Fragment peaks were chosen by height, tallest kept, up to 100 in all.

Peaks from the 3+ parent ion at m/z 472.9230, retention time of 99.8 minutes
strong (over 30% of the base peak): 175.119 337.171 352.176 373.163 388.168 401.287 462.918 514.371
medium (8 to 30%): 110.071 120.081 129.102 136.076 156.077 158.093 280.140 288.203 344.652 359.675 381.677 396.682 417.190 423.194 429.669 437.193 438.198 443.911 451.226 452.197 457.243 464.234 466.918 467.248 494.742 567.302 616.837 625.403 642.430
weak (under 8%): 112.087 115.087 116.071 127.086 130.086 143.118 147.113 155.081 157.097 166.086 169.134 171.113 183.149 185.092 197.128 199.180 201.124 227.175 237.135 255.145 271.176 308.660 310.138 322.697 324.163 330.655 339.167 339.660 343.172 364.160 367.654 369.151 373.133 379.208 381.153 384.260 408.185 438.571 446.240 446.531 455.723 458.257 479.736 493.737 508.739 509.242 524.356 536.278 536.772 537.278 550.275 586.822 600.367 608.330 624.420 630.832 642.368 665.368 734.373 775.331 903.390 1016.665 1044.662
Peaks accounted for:
y1 175.119
y2 288.203
y3 401.287
y4 514.371
y5 642.430
y10++ 567.302
y11++ 616.837
y12++ 665.368
y12+++ 443.911
b2 185.092
b8 775.331
b9 903.390
y1-NH3 158.093
y2-NH3 271.176
y3-NH3 384.260
y5-NH3 625.403
y11-NH3++ 608.330
a2 157.097
precursor-H2O+++ 466.918
precursor-NH3+++ 467.248
imm R-NH3 112.087
Possible sequences:
1) SPVALGPDQILLR and a calcium ion in place of two protons (+37.947 Da), position not fixed by the fragments, 90%
Source protein: Phospholipid-transporting ATPase IB (ATP8A2, C7EXK4)
Protein's organism: Bos taurus
Precursor neutral mass: 1415.747 Da

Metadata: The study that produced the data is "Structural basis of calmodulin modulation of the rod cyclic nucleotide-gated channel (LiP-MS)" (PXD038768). Species: Bos taurus. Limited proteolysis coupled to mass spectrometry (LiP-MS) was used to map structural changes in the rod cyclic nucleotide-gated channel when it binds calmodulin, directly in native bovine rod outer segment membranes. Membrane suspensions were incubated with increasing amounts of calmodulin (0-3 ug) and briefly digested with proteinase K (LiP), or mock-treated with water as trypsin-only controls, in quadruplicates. Conditions of this sample: material: rod outer segment membranes. The digestion used trypsin. MS/MS on Orbitrap Exploris 480, fragmentation by HCD.